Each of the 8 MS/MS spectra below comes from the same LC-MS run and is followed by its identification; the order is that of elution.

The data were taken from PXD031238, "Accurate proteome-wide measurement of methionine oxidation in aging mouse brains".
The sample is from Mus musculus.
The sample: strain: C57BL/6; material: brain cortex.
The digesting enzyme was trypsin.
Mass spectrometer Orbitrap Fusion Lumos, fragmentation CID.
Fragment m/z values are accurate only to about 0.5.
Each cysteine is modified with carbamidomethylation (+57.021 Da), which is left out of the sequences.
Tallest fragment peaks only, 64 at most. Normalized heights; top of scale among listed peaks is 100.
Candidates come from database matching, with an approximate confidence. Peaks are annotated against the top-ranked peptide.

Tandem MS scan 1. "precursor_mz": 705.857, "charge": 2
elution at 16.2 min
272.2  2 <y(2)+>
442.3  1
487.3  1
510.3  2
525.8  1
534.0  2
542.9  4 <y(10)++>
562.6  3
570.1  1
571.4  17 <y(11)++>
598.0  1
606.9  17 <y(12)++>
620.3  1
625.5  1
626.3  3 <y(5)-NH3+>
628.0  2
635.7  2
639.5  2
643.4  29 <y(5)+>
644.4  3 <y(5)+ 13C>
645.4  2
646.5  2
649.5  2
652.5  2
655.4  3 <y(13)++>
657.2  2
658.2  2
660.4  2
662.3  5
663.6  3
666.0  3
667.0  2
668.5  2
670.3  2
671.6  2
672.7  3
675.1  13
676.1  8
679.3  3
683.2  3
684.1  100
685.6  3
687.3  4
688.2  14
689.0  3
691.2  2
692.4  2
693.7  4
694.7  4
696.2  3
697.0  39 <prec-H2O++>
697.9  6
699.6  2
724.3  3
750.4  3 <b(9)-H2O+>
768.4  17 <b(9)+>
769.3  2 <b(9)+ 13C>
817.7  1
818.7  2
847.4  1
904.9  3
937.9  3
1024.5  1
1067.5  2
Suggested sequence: TPAGPGTADSQRPR - 0.90

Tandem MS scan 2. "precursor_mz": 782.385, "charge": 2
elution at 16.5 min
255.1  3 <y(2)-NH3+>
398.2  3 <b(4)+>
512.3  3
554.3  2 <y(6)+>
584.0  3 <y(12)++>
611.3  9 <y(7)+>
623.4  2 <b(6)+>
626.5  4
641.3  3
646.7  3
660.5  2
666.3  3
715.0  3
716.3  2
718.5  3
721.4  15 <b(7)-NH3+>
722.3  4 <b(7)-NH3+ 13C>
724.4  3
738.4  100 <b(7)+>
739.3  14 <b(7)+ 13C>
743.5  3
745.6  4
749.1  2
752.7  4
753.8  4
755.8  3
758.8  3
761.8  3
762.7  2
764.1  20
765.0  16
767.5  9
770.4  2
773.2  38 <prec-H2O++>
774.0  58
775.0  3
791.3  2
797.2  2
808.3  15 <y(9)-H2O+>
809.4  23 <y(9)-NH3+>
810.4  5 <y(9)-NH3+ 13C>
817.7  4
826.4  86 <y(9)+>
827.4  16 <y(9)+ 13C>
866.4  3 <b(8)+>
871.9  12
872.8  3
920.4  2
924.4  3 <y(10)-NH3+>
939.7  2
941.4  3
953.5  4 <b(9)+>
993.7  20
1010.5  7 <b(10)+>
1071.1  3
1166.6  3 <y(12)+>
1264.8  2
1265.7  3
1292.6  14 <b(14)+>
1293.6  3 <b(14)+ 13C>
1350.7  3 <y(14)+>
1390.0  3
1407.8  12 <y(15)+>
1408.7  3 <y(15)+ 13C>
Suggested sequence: RGPSPQDQSGPGGAPR - 0.99

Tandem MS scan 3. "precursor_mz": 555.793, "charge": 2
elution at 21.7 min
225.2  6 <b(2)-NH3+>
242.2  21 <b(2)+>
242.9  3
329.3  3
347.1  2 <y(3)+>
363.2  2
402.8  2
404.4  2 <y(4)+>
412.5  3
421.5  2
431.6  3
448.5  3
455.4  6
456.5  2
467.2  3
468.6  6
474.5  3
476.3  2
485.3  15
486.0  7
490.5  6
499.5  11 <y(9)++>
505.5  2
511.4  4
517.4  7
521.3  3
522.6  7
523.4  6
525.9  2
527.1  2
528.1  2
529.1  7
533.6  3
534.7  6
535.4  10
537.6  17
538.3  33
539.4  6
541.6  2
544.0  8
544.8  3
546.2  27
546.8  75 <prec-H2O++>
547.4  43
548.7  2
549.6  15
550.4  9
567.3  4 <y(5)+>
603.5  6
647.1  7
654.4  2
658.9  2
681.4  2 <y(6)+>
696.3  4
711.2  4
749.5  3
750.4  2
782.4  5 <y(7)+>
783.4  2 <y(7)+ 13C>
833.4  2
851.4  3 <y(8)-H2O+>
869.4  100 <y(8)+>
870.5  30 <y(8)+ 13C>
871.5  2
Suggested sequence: IQSTNYGTVK - 0.99

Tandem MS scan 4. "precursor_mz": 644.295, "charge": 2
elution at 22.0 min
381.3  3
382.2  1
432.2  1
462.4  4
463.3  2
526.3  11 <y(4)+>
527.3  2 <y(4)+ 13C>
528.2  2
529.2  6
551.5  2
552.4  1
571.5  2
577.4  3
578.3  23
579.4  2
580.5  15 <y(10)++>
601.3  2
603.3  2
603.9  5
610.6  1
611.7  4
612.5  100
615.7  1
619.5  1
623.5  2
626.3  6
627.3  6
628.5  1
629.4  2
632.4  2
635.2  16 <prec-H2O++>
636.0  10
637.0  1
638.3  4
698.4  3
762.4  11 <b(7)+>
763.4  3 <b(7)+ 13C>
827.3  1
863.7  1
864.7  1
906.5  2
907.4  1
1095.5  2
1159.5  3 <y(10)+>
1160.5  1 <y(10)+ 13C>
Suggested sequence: KGQM[+15.9949]SVDGFM[+15.9949]R - 0.90

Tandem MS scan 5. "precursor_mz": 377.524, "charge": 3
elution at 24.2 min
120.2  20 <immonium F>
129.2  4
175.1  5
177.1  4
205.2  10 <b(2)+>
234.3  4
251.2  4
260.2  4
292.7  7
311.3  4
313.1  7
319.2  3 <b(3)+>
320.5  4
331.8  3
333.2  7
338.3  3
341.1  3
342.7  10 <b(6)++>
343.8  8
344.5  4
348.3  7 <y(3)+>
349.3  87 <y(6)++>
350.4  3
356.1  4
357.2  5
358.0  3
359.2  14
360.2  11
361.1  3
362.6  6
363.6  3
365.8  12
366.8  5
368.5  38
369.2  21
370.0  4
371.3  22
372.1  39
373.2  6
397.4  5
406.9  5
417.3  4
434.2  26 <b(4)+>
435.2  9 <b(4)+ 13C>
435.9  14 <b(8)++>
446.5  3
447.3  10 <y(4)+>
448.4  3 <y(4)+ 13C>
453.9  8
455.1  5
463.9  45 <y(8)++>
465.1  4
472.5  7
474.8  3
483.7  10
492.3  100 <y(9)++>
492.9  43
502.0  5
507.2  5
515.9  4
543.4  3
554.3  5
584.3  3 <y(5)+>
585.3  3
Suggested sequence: FGNDLHVSNK - 0.99

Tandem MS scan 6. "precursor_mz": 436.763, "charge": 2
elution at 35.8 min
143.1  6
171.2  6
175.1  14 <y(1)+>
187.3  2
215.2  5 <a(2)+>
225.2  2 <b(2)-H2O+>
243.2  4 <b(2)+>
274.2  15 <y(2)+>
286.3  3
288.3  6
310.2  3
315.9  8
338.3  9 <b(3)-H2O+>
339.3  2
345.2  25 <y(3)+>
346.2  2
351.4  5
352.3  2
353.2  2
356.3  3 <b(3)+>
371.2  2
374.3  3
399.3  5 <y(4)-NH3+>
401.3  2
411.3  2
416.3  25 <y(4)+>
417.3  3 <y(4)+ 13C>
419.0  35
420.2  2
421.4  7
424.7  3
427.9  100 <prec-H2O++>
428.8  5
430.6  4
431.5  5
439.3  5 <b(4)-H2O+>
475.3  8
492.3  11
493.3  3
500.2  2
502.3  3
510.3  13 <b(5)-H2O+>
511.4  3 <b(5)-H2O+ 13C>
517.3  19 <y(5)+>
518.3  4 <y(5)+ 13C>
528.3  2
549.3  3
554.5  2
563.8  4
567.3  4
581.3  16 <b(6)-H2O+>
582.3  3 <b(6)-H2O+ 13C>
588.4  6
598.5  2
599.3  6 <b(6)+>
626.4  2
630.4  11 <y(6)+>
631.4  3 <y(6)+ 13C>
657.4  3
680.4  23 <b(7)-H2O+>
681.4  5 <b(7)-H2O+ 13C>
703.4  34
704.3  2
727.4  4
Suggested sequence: ELLTAAVR - 0.99

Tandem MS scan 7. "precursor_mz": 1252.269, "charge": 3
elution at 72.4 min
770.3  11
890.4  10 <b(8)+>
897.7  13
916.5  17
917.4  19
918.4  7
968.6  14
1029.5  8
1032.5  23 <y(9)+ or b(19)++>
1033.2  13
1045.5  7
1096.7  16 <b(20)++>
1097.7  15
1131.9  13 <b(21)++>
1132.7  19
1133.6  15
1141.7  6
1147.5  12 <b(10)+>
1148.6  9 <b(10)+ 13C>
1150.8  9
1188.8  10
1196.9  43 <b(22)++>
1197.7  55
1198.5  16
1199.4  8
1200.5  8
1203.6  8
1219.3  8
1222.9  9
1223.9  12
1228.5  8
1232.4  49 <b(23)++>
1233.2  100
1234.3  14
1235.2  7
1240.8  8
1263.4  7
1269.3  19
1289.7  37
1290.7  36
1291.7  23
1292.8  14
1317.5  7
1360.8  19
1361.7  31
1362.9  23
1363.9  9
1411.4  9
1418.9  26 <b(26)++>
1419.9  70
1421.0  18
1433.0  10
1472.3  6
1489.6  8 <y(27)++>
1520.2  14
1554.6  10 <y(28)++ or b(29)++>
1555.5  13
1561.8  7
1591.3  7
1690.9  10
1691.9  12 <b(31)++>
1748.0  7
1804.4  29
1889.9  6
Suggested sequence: TSDSKEEIKEPESFNAAAQEAEAPYISIACDLIK - 0.90

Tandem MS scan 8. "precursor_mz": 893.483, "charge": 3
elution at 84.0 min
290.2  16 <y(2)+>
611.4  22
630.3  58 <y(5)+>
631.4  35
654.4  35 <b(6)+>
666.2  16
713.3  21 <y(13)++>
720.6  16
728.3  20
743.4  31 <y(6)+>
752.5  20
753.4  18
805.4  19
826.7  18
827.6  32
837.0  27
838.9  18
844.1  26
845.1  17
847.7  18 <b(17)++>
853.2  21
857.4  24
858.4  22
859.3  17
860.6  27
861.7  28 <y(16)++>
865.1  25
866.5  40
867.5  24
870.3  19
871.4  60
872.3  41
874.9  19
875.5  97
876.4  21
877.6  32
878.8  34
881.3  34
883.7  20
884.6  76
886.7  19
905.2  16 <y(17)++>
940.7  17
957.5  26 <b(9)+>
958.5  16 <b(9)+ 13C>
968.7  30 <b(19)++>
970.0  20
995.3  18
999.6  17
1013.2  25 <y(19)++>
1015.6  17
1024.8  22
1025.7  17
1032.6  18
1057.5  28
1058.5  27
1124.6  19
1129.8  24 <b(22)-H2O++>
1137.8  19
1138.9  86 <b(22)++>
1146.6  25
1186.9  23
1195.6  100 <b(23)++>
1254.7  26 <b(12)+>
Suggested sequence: QQNLAVSESPVTPSALAELLNLLDR - 0.90